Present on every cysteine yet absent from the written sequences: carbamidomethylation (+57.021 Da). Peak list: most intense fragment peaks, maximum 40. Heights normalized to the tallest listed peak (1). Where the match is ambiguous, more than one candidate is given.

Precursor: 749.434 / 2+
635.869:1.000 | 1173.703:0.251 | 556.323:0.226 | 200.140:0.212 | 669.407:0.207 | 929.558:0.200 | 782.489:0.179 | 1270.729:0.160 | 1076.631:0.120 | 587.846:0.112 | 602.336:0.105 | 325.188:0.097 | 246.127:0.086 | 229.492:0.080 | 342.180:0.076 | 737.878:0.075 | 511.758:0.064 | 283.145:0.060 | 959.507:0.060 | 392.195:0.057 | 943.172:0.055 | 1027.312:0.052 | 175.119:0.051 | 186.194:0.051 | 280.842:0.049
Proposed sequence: NLPPFFIIPGNIR (0.99)
PTMs: none
Chemical formula: C73H112N18O16
Matched intensity: 73%
Bonds covered: 8 of 12
Residues the ladder does not order: N1-L2, P9-I12
What each peak is: 175.119 -> y1 | 200.140 -> a2 | 325.188 -> b3 | 342.180 -> int. PPF | 392.195 -> int. PFF | 556.323 -> y5 | 602.336 -> int. PPFFI | 635.869 -> y11 2+ | 669.407 -> y6 | 782.489 -> y7 | 929.558 -> y8 | 1076.631 -> y9 | 1270.729 -> y11

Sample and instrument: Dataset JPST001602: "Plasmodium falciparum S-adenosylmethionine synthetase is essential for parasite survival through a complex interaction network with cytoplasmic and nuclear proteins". Conditions of this sample: organism: Plasmodium falciparum; strain: NF54; extract: streptavidin pull-down of biotinylated proteins; method: nanoLC-MS/MS Orbitrap Exploris 480 DDA positive mode. Digest: trypsin. How were the ions fragmented? By HCD.